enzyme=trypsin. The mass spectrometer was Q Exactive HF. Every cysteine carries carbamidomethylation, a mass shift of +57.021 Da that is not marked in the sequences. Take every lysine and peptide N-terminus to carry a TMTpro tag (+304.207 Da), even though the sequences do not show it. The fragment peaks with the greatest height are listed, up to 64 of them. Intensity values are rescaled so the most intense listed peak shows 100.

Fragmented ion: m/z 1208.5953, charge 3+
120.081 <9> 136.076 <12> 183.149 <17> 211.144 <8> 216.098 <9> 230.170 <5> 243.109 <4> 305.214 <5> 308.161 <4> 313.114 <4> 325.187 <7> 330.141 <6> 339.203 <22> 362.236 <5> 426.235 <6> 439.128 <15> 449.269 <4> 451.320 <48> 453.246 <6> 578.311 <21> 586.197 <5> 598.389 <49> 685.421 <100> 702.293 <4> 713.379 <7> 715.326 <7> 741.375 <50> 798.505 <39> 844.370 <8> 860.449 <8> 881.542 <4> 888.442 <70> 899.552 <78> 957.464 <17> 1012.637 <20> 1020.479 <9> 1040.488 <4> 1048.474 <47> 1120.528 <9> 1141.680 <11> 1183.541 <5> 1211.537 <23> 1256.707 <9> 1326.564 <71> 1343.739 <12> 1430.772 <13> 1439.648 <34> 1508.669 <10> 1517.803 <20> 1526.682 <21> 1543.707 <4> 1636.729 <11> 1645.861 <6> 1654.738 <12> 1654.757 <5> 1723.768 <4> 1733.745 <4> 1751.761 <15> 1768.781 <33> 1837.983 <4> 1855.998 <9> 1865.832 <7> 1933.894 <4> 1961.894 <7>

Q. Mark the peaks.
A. F immonium (120.081); Y immonium (136.076); PI-28 internal (183.149); PI internal (211.144); SQ internal (216.098); QN internal (243.109); whole tag (305.214); NPI internal (325.187); SQN internal (330.141); PIQ internal (339.203); b1 (362.236); PIQS internal (426.235); CYD internal (439.128); b2 (449.269); y1 (451.320); QNPI internal (453.246); b3 (578.311); FCYD internal (586.197); y2 (598.389); y3 (685.421); a4 (713.379); b4 (741.375); y4 (798.505); a5 (860.449); y5-18 (881.542); b5 (888.442); y5 (899.552); y6 (1012.637); a6 (1020.479); b6 (1048.474); y7 (1141.680); a7 (1183.541); b7 (1211.537); y8 (1256.707); b8 (1326.564); y9 (1343.739); y10 (1430.772); b9 (1439.648); b10-18 (1508.669); y11 (1517.803); b10 (1526.682); b11-18 (1636.729); y12 (1645.861); b11 (1654.738); b12-17 (1751.761); b12 (1768.781); y14-18 (1837.983); y14 (1855.998); b13 (1865.832); b14-17 (1961.894)

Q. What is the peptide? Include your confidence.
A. GSEYFCYDLSQNPIQSSSDEITLSFK (prob. 99%)

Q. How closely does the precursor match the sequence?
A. The m/z calculates to 1208.5951, so the error is +0.2 ppm.

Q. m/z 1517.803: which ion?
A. The identity of the m/z 1517.803 peak is y11: the last 11 residues (SSSDEITLSFK), charge 1+.

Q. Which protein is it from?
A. Neurexin-1 (Nrxn1, Q63372), residues 304 to 329.